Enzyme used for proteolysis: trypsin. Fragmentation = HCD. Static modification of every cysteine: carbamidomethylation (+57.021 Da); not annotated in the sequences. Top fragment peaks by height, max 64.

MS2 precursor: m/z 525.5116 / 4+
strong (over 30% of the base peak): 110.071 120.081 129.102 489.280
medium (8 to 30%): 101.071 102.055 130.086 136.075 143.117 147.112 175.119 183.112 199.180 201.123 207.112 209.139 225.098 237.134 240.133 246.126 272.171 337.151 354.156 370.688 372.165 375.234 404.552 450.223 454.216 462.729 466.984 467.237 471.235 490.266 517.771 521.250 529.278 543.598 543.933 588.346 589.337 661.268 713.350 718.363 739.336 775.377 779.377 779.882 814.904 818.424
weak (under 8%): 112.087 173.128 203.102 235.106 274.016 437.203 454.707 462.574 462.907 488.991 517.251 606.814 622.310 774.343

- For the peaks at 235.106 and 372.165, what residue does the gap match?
  That is a gap of 137.059, so it matches histidine (H) (residue mass 137.059).

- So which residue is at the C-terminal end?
  Arginine (R)

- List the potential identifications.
  FSHVAGDSSHQKTEVNSLR (firm)

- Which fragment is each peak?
  110.071 = H immonium; 120.081 = F immonium; 489.280 = y(4); 175.119 = y(1); 375.234 = y(3); 372.165 = b(3); 467.237 = y(17)++++ iso1; 588.346 = y(5); 354.156 = b(3)-H2O; 102.055 = E immonium; 814.904 = y(15)++; 779.882 = y(14)++ iso1; 529.278 = y(9)-NH3++; 466.984 = y(17)++++; 543.933 = y(15)+++ iso1; 404.552 = y(10)+++; 101.071 = Q immonium; 207.112 = a(2); 521.250 = prec-NH3++++; 471.235 = b(4); 779.377 = y(14)++; 543.598 = y(15)+++; 818.424 = y(7); 622.310 = y(17)+++; 462.907 = y(12)+++ iso1; 235.106 = b(2); 462.574 = y(12)+++; 112.087 = R-NH3 immonium